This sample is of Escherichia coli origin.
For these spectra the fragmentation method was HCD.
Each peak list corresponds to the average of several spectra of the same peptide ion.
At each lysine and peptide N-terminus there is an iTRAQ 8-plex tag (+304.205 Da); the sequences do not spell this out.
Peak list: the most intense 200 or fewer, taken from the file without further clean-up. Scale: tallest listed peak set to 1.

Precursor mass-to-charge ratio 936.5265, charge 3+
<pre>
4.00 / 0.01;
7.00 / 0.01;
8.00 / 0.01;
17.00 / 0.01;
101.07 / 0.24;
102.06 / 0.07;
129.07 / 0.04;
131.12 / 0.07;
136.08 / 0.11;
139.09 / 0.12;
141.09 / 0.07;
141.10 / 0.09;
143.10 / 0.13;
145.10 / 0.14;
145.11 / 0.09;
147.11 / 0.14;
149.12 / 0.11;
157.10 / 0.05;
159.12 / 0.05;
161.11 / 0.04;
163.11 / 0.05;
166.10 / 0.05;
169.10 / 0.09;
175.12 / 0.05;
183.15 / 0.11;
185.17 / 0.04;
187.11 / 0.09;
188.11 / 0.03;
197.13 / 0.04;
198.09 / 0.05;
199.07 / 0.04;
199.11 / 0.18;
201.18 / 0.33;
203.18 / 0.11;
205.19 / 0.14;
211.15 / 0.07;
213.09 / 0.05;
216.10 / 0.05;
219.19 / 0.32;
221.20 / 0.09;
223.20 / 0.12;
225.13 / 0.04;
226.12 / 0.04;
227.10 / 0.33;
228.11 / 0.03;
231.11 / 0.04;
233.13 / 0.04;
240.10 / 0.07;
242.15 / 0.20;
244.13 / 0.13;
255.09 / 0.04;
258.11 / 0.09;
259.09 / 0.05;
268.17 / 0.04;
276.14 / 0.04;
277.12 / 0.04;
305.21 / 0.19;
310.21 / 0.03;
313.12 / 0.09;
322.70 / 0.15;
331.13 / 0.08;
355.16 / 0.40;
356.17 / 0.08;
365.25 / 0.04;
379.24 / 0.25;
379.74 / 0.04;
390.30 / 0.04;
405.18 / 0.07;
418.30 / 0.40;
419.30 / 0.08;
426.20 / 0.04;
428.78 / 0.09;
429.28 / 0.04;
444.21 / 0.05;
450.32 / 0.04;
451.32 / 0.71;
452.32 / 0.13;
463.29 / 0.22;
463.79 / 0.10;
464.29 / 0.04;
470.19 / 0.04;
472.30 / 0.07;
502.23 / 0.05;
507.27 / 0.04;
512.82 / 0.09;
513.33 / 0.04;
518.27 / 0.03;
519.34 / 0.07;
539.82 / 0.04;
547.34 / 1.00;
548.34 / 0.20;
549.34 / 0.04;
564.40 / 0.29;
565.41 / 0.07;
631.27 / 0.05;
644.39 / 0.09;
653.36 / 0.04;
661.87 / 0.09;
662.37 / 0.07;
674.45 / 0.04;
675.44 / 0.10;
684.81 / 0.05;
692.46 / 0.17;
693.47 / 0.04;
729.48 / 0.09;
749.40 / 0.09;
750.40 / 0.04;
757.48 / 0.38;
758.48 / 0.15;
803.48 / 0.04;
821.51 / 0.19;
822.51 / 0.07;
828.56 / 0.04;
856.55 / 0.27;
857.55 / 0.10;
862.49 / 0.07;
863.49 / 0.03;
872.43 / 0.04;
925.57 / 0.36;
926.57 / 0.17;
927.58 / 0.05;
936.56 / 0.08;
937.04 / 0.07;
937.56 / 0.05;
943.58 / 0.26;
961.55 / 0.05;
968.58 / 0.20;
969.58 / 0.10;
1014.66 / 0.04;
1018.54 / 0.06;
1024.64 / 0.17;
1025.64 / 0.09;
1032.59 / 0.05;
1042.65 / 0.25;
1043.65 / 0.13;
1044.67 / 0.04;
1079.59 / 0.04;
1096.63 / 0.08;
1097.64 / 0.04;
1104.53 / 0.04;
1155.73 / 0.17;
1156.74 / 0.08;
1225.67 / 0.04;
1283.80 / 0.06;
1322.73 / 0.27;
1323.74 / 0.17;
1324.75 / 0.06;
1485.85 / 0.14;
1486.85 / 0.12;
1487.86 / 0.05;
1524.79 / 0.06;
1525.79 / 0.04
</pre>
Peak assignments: b2 547.34; y1 451.32; internal-PEQ 355.16; b1 418.30; b4 757.48; b6-18 925.57; internal-EP 227.10; y2 564.40; b5 856.55; y8 1322.73; b6 943.58; b7 1042.65; Imm-Q 101.07; b2 iso1 548.34; y5 968.58; internal-LQ 242.15; tag ion 305.21; y4 821.51; internal-EP-28 199.11; b6-18 iso1 926.57; y8 iso1 1323.74; b7-18 1024.64; b8 1155.73; y3 692.46; b4 iso1 758.48; b11 1485.85; y1 iso1 452.32; b7 iso1 1043.65; b11 iso1 1486.85; internal-PI-28 183.15; b5 iso1 857.55; y5 iso1 969.58; y3-17 675.44; internal-VS 187.11; internal-QSD-18 313.12; b3 644.39; internal-EQ 258.11; y8^2 661.87; b7-18 iso1 1025.64; internal-VS-18 169.10; a4 729.48; b8 iso1 1156.74; internal-QSD 331.13; internal-PEQ iso1 356.17; b1 iso1 419.30; y6 1096.63; y2 iso1 565.41; internal-PI 211.15; Imm-E 102.06; y4 iso1 822.51; internal-EQ-18 240.10; a2 519.34; internal-EQF 405.18; y8^2 iso1 662.37; y8 iso2 1324.75; y10 1524.79; internal-VS-28 159.12; internal-LQSD 444.21; b11 iso2 1487.86; internal-DP 213.09; internal-QS-18 198.09; internal-PEQFE 631.27; b6-18 iso2 927.58; internal-QS 216.10; internal-PEQF 502.23; y3-18 674.45; y7 1225.67; y10 iso1 1525.79; y6 iso1 1097.64; a5 828.56; internal-FE 277.12; internal-QF 276.14; y6-18^2 539.82; b2 iso2 549.34; b7 iso2 1044.67; y3 iso1 693.47; a7 1014.66; internal-DPEQ 470.19; a1 390.30; y8-17^2 653.36; internal-PIV 310.21; internal-FEQL 518.27; internal-EP iso1 228.11
Peptide: LEPIVSVLQSDPEQFEQLK, very strong
Modified residues: only the fixed ones; Monoisotopic mass: 2806.5578 Da; Protein match: Chromosome partition protein MukB (mukB, P22523); Species: Escherichia coli; Stretches of unproven order: S10-D11